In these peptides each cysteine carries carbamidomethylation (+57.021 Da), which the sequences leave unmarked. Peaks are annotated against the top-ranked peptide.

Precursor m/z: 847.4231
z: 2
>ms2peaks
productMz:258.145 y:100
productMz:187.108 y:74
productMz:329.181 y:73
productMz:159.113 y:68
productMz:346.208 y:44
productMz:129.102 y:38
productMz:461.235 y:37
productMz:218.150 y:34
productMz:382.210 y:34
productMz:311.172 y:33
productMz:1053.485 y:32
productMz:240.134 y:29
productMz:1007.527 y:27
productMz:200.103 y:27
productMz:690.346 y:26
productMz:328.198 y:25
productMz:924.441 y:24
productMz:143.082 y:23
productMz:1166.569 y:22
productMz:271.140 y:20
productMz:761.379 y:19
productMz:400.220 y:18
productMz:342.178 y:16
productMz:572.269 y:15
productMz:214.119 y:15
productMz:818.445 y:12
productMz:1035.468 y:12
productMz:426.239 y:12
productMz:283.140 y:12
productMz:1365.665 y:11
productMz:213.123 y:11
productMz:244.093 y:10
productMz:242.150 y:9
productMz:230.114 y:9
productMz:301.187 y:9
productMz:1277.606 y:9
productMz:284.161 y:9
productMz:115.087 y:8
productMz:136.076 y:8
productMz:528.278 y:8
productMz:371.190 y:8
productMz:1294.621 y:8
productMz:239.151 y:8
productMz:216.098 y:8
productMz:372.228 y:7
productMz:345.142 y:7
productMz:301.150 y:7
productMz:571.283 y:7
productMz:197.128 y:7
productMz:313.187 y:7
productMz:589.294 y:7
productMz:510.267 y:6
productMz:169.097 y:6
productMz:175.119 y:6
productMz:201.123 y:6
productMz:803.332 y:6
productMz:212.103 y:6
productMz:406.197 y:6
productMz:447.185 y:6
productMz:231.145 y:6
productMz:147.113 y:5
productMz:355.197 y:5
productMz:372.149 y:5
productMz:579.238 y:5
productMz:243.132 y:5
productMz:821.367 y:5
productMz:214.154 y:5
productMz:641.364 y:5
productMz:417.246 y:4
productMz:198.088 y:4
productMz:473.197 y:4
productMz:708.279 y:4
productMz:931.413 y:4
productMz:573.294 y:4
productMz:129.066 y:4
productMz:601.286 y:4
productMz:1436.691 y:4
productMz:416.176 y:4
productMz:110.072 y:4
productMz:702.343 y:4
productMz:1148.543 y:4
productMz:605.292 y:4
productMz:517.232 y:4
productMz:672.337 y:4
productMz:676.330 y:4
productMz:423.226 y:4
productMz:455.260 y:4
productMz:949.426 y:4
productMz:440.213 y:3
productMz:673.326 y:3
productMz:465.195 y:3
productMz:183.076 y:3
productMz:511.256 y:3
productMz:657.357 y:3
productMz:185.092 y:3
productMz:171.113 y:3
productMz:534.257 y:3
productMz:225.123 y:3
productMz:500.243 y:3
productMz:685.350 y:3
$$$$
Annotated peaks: 218.15 = y2; 346.21 = y3; 461.24 = y4; 589.29 = y5; 690.35 = y6; 761.38 = y7; 924.44 = y8; 1053.49 = y9; 1166.57 = y10; 1294.62 = y11; 1365.67 = y12; 1436.69 = y13; 187.11 = b2; 258.15 = b3; 329.18 = b4; 400.22 = b5; 528.28 = b6; 641.36 = b7; 201.12 = y2-NH3; 328.20 = y3-H2O; 572.27 = y5-NH3; 672.34 = y6-H2O; 1035.47 = y9-H2O; 1277.61 = y11-NH3; 169.10 = b2-H2O; 240.13 = b3-H2O; 311.17 = b4-H2O; 382.21 = b5-H2O; 510.27 = b6-H2O; 511.26 = b6-NH3; 159.11 = a2; 301.19 = a4; 115.09 = internal-AA-CO; 143.08 = internal-AA; 171.11 = internal-VA; 200.10 = internal-AQ; 212.10 = internal-TQ-H2O; 214.12 = internal-AAA; 214.15 = internal-QI-CO; 216.10 = internal-QN(+0.98)-CO; 225.12 = internal-IE-H2O; 230.11 = internal-TQ; 242.15 = internal-QI; 243.13 = internal-IE; 244.09 = internal-QN(+0.98); 271.14 = internal-AAQ; 283.14 = internal-ATQ-H2O; 301.15 = internal-ATQ; 313.19 = internal-AQI; 342.18 = internal-AAAQ; 345.14 = internal-TQN(+0.98); 371.19 = internal-QIE; 372.15 = internal-QN(+0.98)Q; 406.20 = internal-IEY; 416.18 = internal-ATQN(+0.98); 465.20 = internal-EYAT; 473.20 = internal-TQN(+0.98)Q; 500.24 = internal-QN(+0.98)QK; 534.26 = internal-QIEY; 136.08 = Imm-Y
Rank 1: SVAAAQIEYATQN(+0.98)QKA
Chance of being right: 0.99
Mods: deamidation on N13 | Protein match: Eukaryotic translation initiation factor 3 subunit M (LOC118263919, A0A2H1VD71) | Protein positions: 371-386 | Species: Spodoptera frugiperda | Measured neutral mass: 1692.832 Da | Order not fixed by the main ion series: S1-V2, K15-A16

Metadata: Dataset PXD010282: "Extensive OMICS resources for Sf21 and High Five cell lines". Species listed for the study: Spodoptera frugiperda and Trichoplusia ni. Digestion: trypsin. Note that fragments of known charge are reported as if singly charged.